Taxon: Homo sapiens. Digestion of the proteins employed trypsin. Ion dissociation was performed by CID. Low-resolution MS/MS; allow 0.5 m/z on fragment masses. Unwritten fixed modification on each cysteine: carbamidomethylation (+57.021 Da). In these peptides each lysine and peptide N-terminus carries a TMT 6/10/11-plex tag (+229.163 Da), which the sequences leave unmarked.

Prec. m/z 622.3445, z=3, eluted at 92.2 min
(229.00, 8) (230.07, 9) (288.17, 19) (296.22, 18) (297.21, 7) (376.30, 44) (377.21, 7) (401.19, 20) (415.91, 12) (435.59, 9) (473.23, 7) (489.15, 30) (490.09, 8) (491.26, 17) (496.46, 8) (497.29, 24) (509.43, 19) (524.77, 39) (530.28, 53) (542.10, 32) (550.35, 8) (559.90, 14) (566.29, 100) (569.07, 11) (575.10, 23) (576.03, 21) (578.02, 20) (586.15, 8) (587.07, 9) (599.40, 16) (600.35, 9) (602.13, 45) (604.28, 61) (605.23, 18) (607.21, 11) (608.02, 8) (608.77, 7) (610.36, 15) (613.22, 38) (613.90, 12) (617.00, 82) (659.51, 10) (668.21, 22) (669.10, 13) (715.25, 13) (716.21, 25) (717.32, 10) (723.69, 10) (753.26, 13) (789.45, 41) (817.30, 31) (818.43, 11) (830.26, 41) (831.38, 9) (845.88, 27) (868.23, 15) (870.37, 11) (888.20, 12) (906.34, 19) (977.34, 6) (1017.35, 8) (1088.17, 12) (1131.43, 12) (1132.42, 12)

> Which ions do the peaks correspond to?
{"288.17": "y2 +LR", "401.19": "y3 +I", "530.28": "y4 +E", "617.00": "y5 +S", "716.21": "y6 +V", "817.30": "y7 +T", "888.20": "y8 +A", "602.13": "b4", "715.25": "b5 +L", "830.26": "b6 +D", "977.34": "b7 +F", "489.15": "b7^2", "524.77": "b8^2 +A", "575.10": "b9^2 +T", "668.21": "b11^2 +VS", "789.45": "b13^2 +EI", "845.88": "b14^2 +L", "1017.35": "y9-H2O", "1131.43": "b9-H2O", "566.29": "b9-H2O^2", "723.69": "b12-H2O^2", "818.43": "y7+i", "831.38": "b6+i"}

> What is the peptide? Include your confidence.
SDAVLDFATVSEILR
Estimated confidence: 99%
Lower-ranked matches: none in contention